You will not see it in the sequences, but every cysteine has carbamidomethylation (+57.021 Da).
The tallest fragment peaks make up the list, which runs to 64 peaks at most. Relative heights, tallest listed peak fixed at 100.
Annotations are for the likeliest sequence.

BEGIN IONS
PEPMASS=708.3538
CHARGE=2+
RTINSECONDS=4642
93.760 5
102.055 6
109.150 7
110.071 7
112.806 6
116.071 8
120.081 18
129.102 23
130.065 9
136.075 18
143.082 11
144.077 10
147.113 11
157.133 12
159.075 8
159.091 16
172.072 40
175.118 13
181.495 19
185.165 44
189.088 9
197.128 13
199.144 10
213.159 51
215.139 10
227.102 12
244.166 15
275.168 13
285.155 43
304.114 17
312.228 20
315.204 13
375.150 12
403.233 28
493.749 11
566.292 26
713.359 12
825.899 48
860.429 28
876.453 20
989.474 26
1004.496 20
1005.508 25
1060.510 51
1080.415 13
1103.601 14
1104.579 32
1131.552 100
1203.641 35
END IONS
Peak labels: y11+ (1131.55), y10+ (1060.51), b3+ (285.16), b2+ (172.07), y5+ (403.23), y8+ (860.43), y6+ (566.29), y9+ (989.47), y1-H2O+ (129.10), imm. Y (136.08), imm. F (120.08), y3+ (275.17), y7+ (713.36), y1+ (147.11), internal-AA (143.08), a2+ (144.08), imm. E (102.06)
Proposed peptide: NGIAAEFFYGAGAK
Match probability: 99%
Calculated mass: 1414.6881 Da; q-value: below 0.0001; Protein match: Histidine--tRNA ligase, cytoplasmic (TGME49_280600, A0A125YMK6); Position in protein: 1142-1155; Neutral mass: 1414.693 Da; Order taken from the database: N1-G2, G10-A11, G12-A13

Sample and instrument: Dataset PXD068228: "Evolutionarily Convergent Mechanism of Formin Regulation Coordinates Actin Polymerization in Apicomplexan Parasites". The sample is from Toxoplasma gondii ME49. Sample conditions: strain: ME49; extract: in-gel tryptic digest. The digest was prepared with trypsin. Analysis was carried out on Orbitrap Eclipse.